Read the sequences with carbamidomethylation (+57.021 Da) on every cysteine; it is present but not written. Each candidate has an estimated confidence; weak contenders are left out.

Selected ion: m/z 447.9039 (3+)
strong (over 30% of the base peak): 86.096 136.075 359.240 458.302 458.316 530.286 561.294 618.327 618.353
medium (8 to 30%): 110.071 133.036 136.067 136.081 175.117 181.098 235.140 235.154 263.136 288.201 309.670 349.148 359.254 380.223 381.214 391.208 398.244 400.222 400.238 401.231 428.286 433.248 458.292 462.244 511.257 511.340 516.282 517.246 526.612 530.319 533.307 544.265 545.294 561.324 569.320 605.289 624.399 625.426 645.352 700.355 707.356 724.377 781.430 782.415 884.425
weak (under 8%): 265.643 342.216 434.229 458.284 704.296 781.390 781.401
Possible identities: {"VYQGLYCVAIR": "99%"}
Calculated monoisotopic mass: 1340.6911 Da
Backbone bonds with an ion: 7 of 10
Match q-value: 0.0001
Protein match: 26S proteasome non-ATPase regulatory subunit 6 (PSMD6, Q15008)
Protein positions: 182-192
Species: Homo sapiens
Neutral mass: 1340.690 Da
Peaks accounted for: 175.117 = y_1+, 288.201 = y_2+, 359.240 = y_3+, 458.302 = y_4+, 618.327 = y_5+, 309.670 = y_5++, 781.401 = y_6+, 391.208 = y_6++, 263.136 = b_2+, 561.294 = b_5+, 724.377 = b_6+, 342.216 = y_3-NH3+, 544.265 = b_5-NH3+, 235.140 = a_2+, 533.307 = a_5+, 349.148 = YQG internal, 86.096 = immonium L/I, 136.075 = immonium Y

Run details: The sample was prepared from Homo sapiens. Sample details: strain: 414C2 induced pluripotent stem cell line; material: cells. For digestion, trypsin was used. Acquired on TripleTOF 5600.